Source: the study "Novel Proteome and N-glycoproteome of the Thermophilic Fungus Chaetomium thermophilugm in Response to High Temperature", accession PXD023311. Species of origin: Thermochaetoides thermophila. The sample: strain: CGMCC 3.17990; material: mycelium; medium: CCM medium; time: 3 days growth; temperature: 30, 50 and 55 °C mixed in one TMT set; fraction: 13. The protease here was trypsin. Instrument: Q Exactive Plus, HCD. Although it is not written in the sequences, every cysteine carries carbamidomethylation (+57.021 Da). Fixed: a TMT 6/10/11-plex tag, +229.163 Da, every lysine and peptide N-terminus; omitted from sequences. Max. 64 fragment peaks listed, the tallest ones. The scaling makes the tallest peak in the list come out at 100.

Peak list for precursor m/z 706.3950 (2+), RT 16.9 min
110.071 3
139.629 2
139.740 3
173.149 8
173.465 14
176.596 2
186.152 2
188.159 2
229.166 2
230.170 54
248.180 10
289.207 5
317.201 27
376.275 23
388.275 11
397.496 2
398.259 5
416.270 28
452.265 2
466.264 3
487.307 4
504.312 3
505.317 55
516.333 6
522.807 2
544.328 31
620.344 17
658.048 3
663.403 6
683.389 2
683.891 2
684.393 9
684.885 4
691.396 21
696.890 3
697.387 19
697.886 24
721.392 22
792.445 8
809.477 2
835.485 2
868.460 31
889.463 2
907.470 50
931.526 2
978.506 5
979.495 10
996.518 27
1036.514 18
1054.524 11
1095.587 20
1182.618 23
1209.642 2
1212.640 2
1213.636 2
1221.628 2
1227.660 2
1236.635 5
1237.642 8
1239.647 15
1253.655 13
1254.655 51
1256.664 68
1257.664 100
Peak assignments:
- y2, 505.317
- intact tag, 230.170
- b6, 907.470
- y5, 868.460
- b3, 544.328
- b2, 416.270
- b1, 317.201
- y6, 996.518
- precursor-NH3²⁺, 697.886
- y1, 376.275
- y4, 721.392
- b4, 691.396
- y7, 1095.587
- precursor-H2O²⁺, 697.387
- b7, 1036.514
- y3, 620.344
- a2, 388.275
- y6-NH3, 979.495
- b5, 792.445
- a3, 516.333
- a4, 663.403
- a1, 289.207
- b2-H2O, 398.259
- y6-H2O, 978.506
- y2-H2O, 487.307
- b6-H2O, 889.463
Best match: SVQFTDEK
Est. probability: 99%
Modifications: only the fixed ones | Formula: C57[13C]8H104N12[15N]2O20 | Explained intensity: 57% | Bond coverage: 7 of 7 | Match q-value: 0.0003 | Protein match: Initiation factor 2 beta-like protein (CTHT_0051270, G0SDC3) | Location: 16-23